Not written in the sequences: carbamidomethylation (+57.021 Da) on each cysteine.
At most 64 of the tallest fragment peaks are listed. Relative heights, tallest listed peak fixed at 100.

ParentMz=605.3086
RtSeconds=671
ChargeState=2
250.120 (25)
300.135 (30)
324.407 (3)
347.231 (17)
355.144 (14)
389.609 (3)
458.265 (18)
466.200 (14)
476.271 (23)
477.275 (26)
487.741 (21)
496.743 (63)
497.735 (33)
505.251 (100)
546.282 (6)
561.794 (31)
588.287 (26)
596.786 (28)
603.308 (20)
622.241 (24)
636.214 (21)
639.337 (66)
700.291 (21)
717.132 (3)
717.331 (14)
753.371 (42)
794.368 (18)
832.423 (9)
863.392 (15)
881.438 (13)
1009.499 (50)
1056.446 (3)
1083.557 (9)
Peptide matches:
1. SLQQNYESLK, confident, 99%
Elemental formula: C52H84N14O19
Monoisotopic mass: 1208.6037 Da
Precursor error: -0.9 ppm
Share of listed intensity explained: 56%
Ions assigned:
347.23: y3
458.27: y4-H2O
476.27: y4
496.74: y8-NH3++
505.25: y8++
561.79: y9++
639.34: y5
717.33: b6-NH3
753.37: y6
863.39: b7
881.44: y7
1009.50: y8

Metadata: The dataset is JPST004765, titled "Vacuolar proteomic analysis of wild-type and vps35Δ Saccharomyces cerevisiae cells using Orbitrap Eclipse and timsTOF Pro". The analysed material came from Saccharomyces cerevisiae. Vacuoles isolated from stationary-phase yeast cells; label-free LC-MS/MS acquired on Orbitrap Eclipse and timsTOF Pro for cross-validation. Recorded for this sample: strain: BY4741; material: isolated vacuoles; genotype: wild type; time: stationary phase. Cleavage enzyme: trypsin.